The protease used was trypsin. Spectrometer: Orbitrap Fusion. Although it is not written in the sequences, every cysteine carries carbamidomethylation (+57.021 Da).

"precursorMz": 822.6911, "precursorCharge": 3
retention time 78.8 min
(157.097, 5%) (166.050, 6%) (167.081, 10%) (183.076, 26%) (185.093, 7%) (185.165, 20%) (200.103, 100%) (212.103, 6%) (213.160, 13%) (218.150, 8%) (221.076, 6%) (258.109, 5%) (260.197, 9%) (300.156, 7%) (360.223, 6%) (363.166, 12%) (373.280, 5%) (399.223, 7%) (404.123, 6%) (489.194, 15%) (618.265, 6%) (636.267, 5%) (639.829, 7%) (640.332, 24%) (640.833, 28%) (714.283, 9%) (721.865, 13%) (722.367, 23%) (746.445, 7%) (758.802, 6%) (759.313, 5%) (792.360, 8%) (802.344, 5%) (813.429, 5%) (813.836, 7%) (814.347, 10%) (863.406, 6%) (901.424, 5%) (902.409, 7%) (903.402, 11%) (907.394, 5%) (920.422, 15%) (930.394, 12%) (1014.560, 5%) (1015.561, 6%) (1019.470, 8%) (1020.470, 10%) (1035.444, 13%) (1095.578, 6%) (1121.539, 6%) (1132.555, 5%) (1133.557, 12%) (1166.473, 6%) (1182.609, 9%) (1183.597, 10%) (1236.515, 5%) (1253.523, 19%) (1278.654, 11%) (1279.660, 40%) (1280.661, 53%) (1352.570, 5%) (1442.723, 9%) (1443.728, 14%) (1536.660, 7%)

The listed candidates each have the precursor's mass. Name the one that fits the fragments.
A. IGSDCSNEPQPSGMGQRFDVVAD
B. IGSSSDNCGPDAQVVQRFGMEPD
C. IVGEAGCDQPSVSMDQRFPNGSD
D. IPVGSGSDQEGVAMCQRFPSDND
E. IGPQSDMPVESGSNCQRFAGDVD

C fits best. Count the b and y ions that match: 0 for A, 1 for B, 14 for C, 0 for D and 0 for E.

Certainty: near certain
Explained peaks:
m/z 221.076: y2
m/z 489.194: y5
m/z 636.267: y6
m/z 792.360: y7
m/z 920.422: y8
m/z 1035.444: y9
m/z 1166.473: y10
m/z 1253.523: y11
m/z 1352.570: y12
m/z 1536.660: y14
m/z 213.160: b2
m/z 399.223: b4
m/z 802.344: b8
m/z 930.394: b9
m/z 902.409: y8-H2O
m/z 903.402: y8-NH3
m/z 1236.515: y11-NH3
m/z 618.265: y11-H2O++
m/z 907.394: b17-NH3++
m/z 185.165: a2
m/z 258.109: int GEA
m/z 404.123: int CDQ